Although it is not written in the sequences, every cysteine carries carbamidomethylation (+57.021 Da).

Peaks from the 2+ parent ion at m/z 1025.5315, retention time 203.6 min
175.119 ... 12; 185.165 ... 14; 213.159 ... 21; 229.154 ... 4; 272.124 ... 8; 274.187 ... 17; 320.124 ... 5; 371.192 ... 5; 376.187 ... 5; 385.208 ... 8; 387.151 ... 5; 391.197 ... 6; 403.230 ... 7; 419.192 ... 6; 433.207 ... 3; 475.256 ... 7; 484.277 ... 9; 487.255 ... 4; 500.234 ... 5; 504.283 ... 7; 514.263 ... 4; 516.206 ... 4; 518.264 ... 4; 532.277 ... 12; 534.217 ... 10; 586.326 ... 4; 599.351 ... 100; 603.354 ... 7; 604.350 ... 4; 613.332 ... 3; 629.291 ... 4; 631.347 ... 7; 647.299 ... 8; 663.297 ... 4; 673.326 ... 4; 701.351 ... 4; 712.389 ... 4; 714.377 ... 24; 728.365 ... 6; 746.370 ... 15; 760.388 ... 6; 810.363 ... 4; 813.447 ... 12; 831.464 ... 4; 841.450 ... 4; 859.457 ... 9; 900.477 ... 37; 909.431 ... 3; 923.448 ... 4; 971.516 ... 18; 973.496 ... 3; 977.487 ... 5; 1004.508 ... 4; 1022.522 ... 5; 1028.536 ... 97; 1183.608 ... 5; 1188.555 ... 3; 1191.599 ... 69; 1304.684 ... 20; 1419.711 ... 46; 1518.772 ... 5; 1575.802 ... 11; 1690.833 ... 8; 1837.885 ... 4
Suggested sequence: VLFDGVDLYGASVDPVEVR (prob. 99%)
Bond coverage: 16 of 18
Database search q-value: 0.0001
Labelled peaks:
599.351  y5
1028.536  y10
1191.599  y11
1419.711  y13
900.477  y8
714.377  y6
213.159  b2
1304.684  y12
971.516  y9
274.187  y2
746.370  b7
185.165  a2
175.119  y1
813.447  y7
532.277  b5
1575.802  y15
859.457  b8
1690.833  y16
272.124  internal-DGV
385.208  internal-GVDL
631.347  b6
504.283  a5
403.230  y3
475.256  b4
419.192  internal-FDGV
728.365  b7-H2O
320.124  internal-FDG
1518.772  y14
387.151  internal-DGVD
1022.522  b9
376.187  internal-LFD
514.263  b5-H2O
1837.885  y17
701.351  y13-H2O++
831.464  a8
841.450  b8-H2O
1004.508  b9-H2O
433.207  internal-LFDG
613.332  b6-H2O

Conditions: Sample conditions: organism: Synechococcus; treatment: cyanophage infection. Digest: trypsin. Mass spectrometer: Q Exactive. Fragmentation method: HCD.